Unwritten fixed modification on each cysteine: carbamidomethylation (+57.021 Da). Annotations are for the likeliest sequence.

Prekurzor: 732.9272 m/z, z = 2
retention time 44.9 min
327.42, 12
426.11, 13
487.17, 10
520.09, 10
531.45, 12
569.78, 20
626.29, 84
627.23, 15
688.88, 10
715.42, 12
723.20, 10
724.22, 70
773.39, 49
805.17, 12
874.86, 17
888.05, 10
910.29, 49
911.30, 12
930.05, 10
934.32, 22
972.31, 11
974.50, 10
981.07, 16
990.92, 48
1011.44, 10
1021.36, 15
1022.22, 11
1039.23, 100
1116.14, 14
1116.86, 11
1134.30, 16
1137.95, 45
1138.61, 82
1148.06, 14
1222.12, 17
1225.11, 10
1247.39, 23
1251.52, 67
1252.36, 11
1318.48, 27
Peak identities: y7 = 773.39; y8 = 910.29; y9 = 1039.23; y9²⁺ = 520.09; y10 = 1138.61; y10²⁺ = 569.78; y11 = 1251.52; y11²⁺ = 626.29; b4 = 426.11; b7 = 805.17; b8 = 934.32; b9 = 1021.36; b10 = 1134.30; b11 = 1247.39; b12 = 1318.48; p-H2O²⁺ = 724.22; y8 isotope = 911.30; b9 isotope = 1022.22; y11 isotope = 1252.36
Top candidate: NVIVEHIESLIAK
Est. probability: 0.99
Other possibilities: n/a
Mods: none
Molecular formula: C66H113N17O20
Error: +3.5 ppm
Explained intensity: 68%
Bond coverage: 11 of 12
Source protein: UDP-N-acetylglucosamine 1-carboxyvinyltransferase (murA, A0A2T5IF24)
Species: Trichococcus patagoniensis
Observed mass: 1463.840 Da

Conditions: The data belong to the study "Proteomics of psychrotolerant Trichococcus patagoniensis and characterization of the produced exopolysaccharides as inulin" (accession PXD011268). The sample comes from Trichococcus patagoniensis. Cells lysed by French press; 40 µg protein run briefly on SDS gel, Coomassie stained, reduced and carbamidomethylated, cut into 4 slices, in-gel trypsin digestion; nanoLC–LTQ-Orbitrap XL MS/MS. Recorded for this sample: strain: DSM 18806T; material: cells; treatment: growth at 0 °C; extract: French press lysate, in-gel tryptic digest; fraction: gel slice c. Digestion of the proteins employed trypsin. Acquired with CID fragmentation. The fragment scans are low resolution (about ±0.5 m/z).